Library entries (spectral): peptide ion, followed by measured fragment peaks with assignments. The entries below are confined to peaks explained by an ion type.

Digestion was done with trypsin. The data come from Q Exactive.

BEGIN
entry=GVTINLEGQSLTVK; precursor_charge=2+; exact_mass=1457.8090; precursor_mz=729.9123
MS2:
#1 m/z 101.071 (I=7) (Q immonium)
#2 m/z 129.102 (I=62) (a2)
#3 m/z 147.112 (I=22) (y1)
#4 m/z 157.097 (I=34) (b2)
#5 m/z 173.128 (I=7) (internal-VT-CO)
#6 m/z 183.113 (I=7) (internal-VT-H2O)
#7 m/z 187.071 (I=4) (internal-EG)
#8 m/z 187.144 (I=59) (internal-TI-CO)
#9 m/z 197.129 (I=8) (internal-TI-H2O)
#10 m/z 200.138 (I=14) (internal-IN-CO)
#11 m/z 201.122 (I=8) (internal-VT)
#12 m/z 215.139 (I=20) (internal-TI)
#13 m/z 228.134 (I=33) (internal-IN)
#14 m/z 240.134 (I=70) (b3-H2O)
#15 m/z 243.134 (I=6) (internal-LE)
#16 m/z 246.181 (I=12) (y2)
#17 m/z 258.145 (I=72) (b3)
#18 m/z 311.170 (I=6) (internal-TIN-H2O)
#19 m/z 315.131 (I=4) (internal-EGQ)
#20 m/z 329.182 (I=19) (internal-TIN)
#21 m/z 347.229 (I=27) (y3)
#22 m/z 353.219 (I=21) (b4-H2O)
#23 m/z 357.176 (I=7) (internal-NLE)
#24 m/z 371.229 (I=5) (b4)
#25 m/z 442.268 (I=4) (internal-TINL)
#26 m/z 460.312 (I=13) (y4)
#27 m/z 467.262 (I=9) (b5-H2O)
#28 m/z 468.245 (I=15) (b5-NH3)
#29 m/z 485.273 (I=5) (b5)
#30 m/z 547.345 (I=23) (y5)
#31 m/z 598.353 (I=4) (b6)
#32 m/z 675.404 (I=8) (y6)
#33 m/z 732.425 (I=77) (y7)
#34 m/z 843.458 (I=16) (y8-H2O)
#35 m/z 861.467 (I=93) (y8)
#36 m/z 956.538 (I=4) (y9-H2O)
#37 m/z 974.552 (I=60) (y9)
#38 m/z 1071.572 (I=20) (y10-NH3)
#39 m/z 1088.595 (I=100) (y10)
#40 m/z 1201.680 (I=14) (y11)
#41 m/z 1302.722 (I=6) (y12)
END
Chance of being right: 99%

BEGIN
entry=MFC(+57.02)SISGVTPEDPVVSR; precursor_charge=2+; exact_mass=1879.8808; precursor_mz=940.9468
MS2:
#1 m/z 133.043 (I=7) (C(cam) immonium)
#2 m/z 169.133 (I=1) (internal-PV-CO)
#3 m/z 175.119 (I=6) (y1)
#4 m/z 197.128 (I=2) (internal-PV)
#5 m/z 201.123 (I=2) (internal-SI)
#6 m/z 251.121 (I=10) (a2)
#7 m/z 262.150 (I=5) (y2)
#8 m/z 279.116 (I=10) (b2)
#9 m/z 308.106 (I=3) (internal-FC(+57.02))
#10 m/z 343.143 (I=7) (internal-C(+57.02)SI-H2O)
#11 m/z 345.177 (I=1) (internal-SISG)
#12 m/z 361.152 (I=4) (internal-C(+57.02)SI)
#13 m/z 361.219 (I=2) (y3)
#14 m/z 411.152 (I=1) (a3)
#15 m/z 439.147 (I=10) (b3)
#16 m/z 443.175 (I=1) (internal-TPED)
#17 m/z 508.169 (I=6) (b4-H2O)
#18 m/z 526.180 (I=4) (b4)
#19 m/z 540.311 (I=2) (y5-NH3)
#20 m/z 557.341 (I=100) (y5)
#21 m/z 621.250 (I=2) (b5-H2O)
#22 m/z 637.318 (I=1) (internal-PEDPVV)
#23 m/z 672.367 (I=7) (y6)
#24 m/z 898.463 (I=39) (y8)
#25 m/z 981.498 (I=3) (y9-H2O)
#26 m/z 999.511 (I=37) (y9)
#27 m/z 1098.580 (I=10) (y10)
#28 m/z 1137.591 (I=1) (y11-H2O)
#29 m/z 1155.601 (I=29) (y11)
#30 m/z 1224.618 (I=4) (y12-H2O)
#31 m/z 1242.633 (I=58) (y12)
#32 m/z 1355.717 (I=8) (y13)
#33 m/z 1442.749 (I=9) (y14)
#34 m/z 1602.781 (I=2) (y15)
END
Chance of being right: 99%

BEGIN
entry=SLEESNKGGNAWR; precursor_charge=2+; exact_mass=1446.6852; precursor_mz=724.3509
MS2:
#1 m/z 173.128 (I=81) (a2)
#2 m/z 175.119 (I=34) (y1)
#3 m/z 201.123 (I=55) (b2)
#4 m/z 328.114 (I=6) (internal-EES-H2O)
#5 m/z 330.165 (I=17) (b3)
#6 m/z 346.124 (I=6) (internal-EES)
#7 m/z 361.199 (I=7) (y2)
#8 m/z 432.236 (I=7) (y3)
#9 m/z 451.733 (I=3) (y8^2)
#10 m/z 459.207 (I=7) (b4)
#11 m/z 546.280 (I=4) (y4)
#12 m/z 603.300 (I=18) (y5)
#13 m/z 660.321 (I=100) (y6)
#14 m/z 771.388 (I=3) (y7-NH3)
#15 m/z 788.416 (I=41) (y7)
#16 m/z 845.398 (I=3) (b8)
#17 m/z 885.431 (I=5) (y8-NH3)
#18 m/z 902.460 (I=30) (y8)
#19 m/z 972.464 (I=10) (y9-NH3)
#20 m/z 989.490 (I=57) (y9)
#21 m/z 1100.521 (I=15) (y10-H2O)
#22 m/z 1101.508 (I=8) (y10-NH3)
#23 m/z 1118.535 (I=46) (y10)
#24 m/z 1229.562 (I=22) (y11-H2O)
#25 m/z 1247.577 (I=63) (y11)
#26 m/z 1360.659 (I=11) (y12)
END
Chance of being right: 99%

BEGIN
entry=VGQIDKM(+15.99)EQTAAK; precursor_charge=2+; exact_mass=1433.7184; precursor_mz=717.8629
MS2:
#1 m/z 101.071 (I=63) (Q immonium)
#2 m/z 129.102 (I=79) (a2)
#3 m/z 130.085 (I=28) (y1-NH3)
#4 m/z 147.113 (I=54) (y1)
#5 m/z 157.097 (I=22) (b2)
#6 m/z 186.087 (I=28) (internal-GQ)
#7 m/z 200.138 (I=9) (y2-H2O)
#8 m/z 201.123 (I=10) (y2-NH3)
#9 m/z 218.150 (I=51) (y2)
#10 m/z 244.129 (I=15) (internal-DK)
#11 m/z 257.161 (I=21) (a3)
#12 m/z 285.156 (I=100) (b3)
#13 m/z 289.187 (I=29) (y3)
#14 m/z 390.233 (I=13) (y4)
#15 m/z 398.240 (I=20) (b4)
#16 m/z 513.266 (I=13) (b5)
#17 m/z 564.770 (I=17) (b10-H2O^2)
#18 m/z 575.792 (I=15) (y10^2)
#19 m/z 647.336 (I=18) (y6)
#20 m/z 730.372 (I=19) (y7-CH4SO)
#21 m/z 794.370 (I=23) (y7)
#22 m/z 917.434 (I=15) (b8)
#23 m/z 922.467 (I=23) (y8)
#24 m/z 973.496 (I=71) (y9-CH4SO)
#25 m/z 1037.492 (I=52) (y9)
#26 m/z 1086.581 (I=29) (y10-CH4SO)
#27 m/z 1150.577 (I=18) (y10)
#28 m/z 1271.659 (I=40) (y12-CH4SO)
#29 m/z 1335.655 (I=39) (y12)
#30 m/z 1434.726 (I=98) (prec)
END
Chance of being right: 90%